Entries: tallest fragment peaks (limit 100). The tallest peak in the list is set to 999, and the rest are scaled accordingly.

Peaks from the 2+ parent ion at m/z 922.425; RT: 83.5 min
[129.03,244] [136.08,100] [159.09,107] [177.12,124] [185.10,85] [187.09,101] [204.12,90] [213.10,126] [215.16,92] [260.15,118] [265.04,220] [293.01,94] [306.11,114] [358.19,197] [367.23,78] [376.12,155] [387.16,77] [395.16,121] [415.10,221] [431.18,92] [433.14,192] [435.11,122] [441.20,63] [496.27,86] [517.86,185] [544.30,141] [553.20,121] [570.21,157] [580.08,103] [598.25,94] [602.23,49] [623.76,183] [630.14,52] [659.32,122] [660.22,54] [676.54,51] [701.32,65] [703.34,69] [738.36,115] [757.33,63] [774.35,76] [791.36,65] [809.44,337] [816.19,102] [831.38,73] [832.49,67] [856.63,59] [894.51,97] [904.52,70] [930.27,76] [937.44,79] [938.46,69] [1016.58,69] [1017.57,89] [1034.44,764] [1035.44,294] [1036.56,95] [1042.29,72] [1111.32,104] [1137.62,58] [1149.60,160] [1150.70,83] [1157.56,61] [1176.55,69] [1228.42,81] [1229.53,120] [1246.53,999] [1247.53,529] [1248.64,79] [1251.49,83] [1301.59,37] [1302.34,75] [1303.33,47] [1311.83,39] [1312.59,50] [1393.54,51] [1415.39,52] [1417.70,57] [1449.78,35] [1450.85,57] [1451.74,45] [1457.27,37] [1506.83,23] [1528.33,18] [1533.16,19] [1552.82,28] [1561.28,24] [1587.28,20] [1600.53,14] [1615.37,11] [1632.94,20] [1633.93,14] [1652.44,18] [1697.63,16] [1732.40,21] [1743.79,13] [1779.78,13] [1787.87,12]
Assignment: EYTGFPDPYDDLNLGK [very high]
Elemental formula: C84H118N18O29 | Calculated monoisotopic mass: 1842.8312 Da | Share of listed intensity explained: 54% | Cleavages seen: 11 of 15 | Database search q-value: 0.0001
Peak labels: 129.03 y(1)-H2O; 136.08 Y immonium; 187.09 y(2)-NH3; 204.12 y(2); 265.04 a(2); 293.01 b(2); 376.12 b(3)-H2O; 431.18 y(4); 433.14 b(4)-H2O; 517.86 y(9)++; 544.30 y(5); 570.21 a(5); 580.08 b(5)-H2O; 598.25 b(5); 623.76 y(11)++; 659.32 y(6); 660.22 y(6) isotope; 757.33 y(7)-NH3; 774.35 y(7); 937.44 y(8); 1016.58 y(9)-H2O; 1034.44 y(9); 1035.44 y(9) isotope; 1149.60 y(10); 1150.70 y(10) isotope; 1229.53 y(11)-NH3; 1246.53 y(11); 1247.53 y(11) isotope; 1393.54 y(12)

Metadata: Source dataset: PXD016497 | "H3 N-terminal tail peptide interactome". The material is from Xenopus laevis. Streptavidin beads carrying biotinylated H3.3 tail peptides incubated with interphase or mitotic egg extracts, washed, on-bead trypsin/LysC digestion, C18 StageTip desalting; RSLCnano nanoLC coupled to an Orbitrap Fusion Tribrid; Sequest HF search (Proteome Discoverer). Experimental condition: material: egg extract; extract: biotinylated H3.3 N-terminal tail peptide pull-down, streptavidin beads. The sample was digested using trypsin. For these spectra the fragmentation method was HCD. The fragment scans are low resolution (about ±0.5 m/z).